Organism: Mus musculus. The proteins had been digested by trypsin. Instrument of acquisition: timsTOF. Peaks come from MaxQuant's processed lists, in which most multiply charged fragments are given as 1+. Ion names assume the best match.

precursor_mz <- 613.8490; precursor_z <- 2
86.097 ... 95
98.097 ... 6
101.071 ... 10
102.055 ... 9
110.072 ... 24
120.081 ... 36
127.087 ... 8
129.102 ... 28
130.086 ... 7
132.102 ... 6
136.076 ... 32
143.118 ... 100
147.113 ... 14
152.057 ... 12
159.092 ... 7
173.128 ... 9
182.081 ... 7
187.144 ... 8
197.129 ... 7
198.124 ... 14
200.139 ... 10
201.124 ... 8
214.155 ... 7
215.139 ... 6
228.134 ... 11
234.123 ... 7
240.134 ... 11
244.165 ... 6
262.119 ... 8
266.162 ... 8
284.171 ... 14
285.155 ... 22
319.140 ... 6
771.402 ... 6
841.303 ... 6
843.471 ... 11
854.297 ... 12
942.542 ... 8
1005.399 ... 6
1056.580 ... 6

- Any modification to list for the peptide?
  Yes, report carbamidomethylation on the N-terminus.

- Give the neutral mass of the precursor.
  1225.683 Da, obtained as 2 × (m/z − 1.00728).

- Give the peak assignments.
  147.113	y1 +K
284.171	y2 +H
843.471	y7
942.542	y8 +V
1056.580	y9 +N
285.155	b2 +(cam)-LN
129.102	y1-H2O
130.086	y1-NH3
266.162	y2-H2O
143.118	a1
86.097	L/I immonium
110.072	H immonium
120.081	F immonium

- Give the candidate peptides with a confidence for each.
  (cam)-LNVDFALIHK, strong

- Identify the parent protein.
  Ribose-phosphate pyrophosphokinase 1 (Prps1, Q9D7G0), residues 185 to 194; the same sequence is also encoded elsewhere (other genes: 2).

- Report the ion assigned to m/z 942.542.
  That peak, m/z 942.542, is y8: the last 8 residues (VDFALIHK), charge 1+.